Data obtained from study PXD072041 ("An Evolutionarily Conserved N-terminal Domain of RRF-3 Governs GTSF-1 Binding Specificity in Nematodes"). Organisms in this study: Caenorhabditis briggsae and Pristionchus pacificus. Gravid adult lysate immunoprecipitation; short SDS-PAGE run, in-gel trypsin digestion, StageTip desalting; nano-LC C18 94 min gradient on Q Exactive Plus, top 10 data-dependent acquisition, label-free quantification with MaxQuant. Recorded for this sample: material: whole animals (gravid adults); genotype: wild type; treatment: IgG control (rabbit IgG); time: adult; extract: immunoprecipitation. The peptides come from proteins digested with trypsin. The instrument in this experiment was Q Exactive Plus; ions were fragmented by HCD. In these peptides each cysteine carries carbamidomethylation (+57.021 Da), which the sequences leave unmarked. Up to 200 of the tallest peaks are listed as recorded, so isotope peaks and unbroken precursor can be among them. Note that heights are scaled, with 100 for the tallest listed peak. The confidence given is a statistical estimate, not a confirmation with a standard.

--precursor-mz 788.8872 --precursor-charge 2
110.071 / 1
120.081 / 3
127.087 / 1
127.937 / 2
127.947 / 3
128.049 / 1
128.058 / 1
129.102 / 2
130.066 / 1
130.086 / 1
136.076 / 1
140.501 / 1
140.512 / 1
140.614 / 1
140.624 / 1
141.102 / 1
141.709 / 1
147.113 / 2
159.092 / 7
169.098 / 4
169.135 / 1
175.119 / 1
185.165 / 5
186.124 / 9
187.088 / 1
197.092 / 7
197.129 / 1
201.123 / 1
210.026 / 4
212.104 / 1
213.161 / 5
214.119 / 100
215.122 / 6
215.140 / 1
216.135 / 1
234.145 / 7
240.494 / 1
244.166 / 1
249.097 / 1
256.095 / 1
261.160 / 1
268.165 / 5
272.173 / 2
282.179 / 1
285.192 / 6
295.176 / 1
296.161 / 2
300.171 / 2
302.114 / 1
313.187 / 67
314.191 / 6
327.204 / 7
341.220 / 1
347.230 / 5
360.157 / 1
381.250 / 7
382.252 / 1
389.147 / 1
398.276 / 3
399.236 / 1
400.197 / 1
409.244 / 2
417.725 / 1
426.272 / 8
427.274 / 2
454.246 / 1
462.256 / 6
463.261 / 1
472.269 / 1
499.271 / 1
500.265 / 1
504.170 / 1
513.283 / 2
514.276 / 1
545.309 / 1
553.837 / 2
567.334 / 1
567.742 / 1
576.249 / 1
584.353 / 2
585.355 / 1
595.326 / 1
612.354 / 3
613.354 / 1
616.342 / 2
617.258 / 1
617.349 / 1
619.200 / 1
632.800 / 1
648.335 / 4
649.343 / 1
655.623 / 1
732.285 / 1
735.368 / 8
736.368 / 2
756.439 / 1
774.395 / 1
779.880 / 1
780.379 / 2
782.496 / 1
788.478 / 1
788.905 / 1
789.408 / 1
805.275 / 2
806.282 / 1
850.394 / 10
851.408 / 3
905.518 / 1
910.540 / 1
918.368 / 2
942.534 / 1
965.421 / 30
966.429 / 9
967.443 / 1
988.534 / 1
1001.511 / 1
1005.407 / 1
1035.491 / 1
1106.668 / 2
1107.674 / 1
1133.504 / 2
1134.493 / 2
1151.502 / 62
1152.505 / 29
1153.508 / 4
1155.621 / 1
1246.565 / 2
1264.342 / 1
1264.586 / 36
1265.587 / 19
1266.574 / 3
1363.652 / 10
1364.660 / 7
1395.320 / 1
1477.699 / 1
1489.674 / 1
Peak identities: 129.102 -> y1-H2O; 130.086 -> y1-NH3; 147.113 -> y1; 159.092 -> W immonium; 185.165 -> internal VL-CO; 186.124 -> a2; 197.092 -> b2-NH3; 201.123 -> internal LS; 213.161 -> internal VL; 214.119 -> b2; 215.122 -> b2 iso1; 216.135 -> y2-H2O; 234.145 -> y2; 285.192 -> a3; 295.176 -> b3-H2O; 296.161 -> b3-NH3; 300.171 -> internal LW; 302.114 -> internal WD; 313.187 -> b3; 314.191 -> b3 iso1; 327.204 -> internal NVL; 347.230 -> y3; 389.147 -> internal DSW; 398.276 -> a4; 399.236 -> internal VLW; 409.244 -> b4-NH3; 426.272 -> b4; 427.274 -> b4 iso1; 462.256 -> y4; 463.261 -> y4 iso1; 504.170 -> internal WDDS; 513.283 -> internal NVLW; 567.742 -> y9-NH3(2+); 576.249 -> y9(2+); 584.353 -> a5; 585.355 -> a5 iso1; 595.326 -> b5-NH3; 612.354 -> b5; 613.354 -> b5 iso1; 632.800 -> y10(2+); 648.335 -> y5; 649.343 -> y5 iso1; 735.368 -> y6; 736.368 -> y6 iso1; 779.880 -> parent-H2O(2+); 780.379 -> parent-NH3(2+); 850.394 -> y7; 965.421 -> y8; 966.429 -> y8 iso1; 1151.502 -> y9; 1152.505 -> y9 iso1; 1153.508 -> y9 iso2; 1246.565 -> y10-H2O; 1264.586 -> y10; 1265.587 -> y10 iso1; 1363.652 -> y11; 1364.660 -> y11 iso1; 1477.699 -> y12
Interpretation: VNVLWDDSWDLSK
Confidence: 0.99
Elemental formula: C72H105N17O23
Theoretical neutral mass: 1575.7569 Da
Observed mass: 1575.760 Da
Order not shown by the fragments: none